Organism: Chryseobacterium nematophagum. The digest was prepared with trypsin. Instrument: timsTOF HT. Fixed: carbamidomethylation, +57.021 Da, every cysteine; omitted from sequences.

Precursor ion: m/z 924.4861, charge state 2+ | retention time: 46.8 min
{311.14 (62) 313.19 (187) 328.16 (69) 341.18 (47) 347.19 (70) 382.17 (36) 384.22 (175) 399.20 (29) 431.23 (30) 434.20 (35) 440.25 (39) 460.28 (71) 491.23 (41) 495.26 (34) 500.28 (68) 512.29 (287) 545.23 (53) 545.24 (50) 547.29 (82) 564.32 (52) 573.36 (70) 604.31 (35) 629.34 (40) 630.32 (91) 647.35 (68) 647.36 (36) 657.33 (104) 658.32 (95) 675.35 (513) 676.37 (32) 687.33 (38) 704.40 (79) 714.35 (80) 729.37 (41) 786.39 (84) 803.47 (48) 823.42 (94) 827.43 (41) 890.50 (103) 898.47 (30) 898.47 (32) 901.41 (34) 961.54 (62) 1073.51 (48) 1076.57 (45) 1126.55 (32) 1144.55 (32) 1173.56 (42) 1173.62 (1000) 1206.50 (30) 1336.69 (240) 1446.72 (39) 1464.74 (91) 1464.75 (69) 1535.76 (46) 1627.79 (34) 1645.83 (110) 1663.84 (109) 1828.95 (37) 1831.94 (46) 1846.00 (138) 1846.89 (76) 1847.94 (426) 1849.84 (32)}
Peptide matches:
1) ALQAQYPDASVMLIAEK, probability 99%
Modifications: none; Share of listed intensity explained: 64%; Backbone bonds with an ion: 13 of 16; Order taken from the database: A1-L2, A15-K17
Assignments:
mz,ion
1173.62,y11
675.35,b6
512.29,b5
1336.69,y12
313.19,b3
384.22,b4
1645.83,y15-H2O
1663.84,y15
657.33,b6-H2O
890.50,y8
658.32,b6-NH3
823.42,y15-H2O^2+
1464.74,y13
704.40,y6
460.28,y4
573.36,y5
347.19,y3
328.16,internal QAQ
647.35,a6
961.54,y9
803.47,y7
1535.76,y14
1076.57,y10
491.23,internal QAQY
1446.72,y13-H2O
495.26,b5-NH3
1126.55,b11-H2O
431.23,internal SVML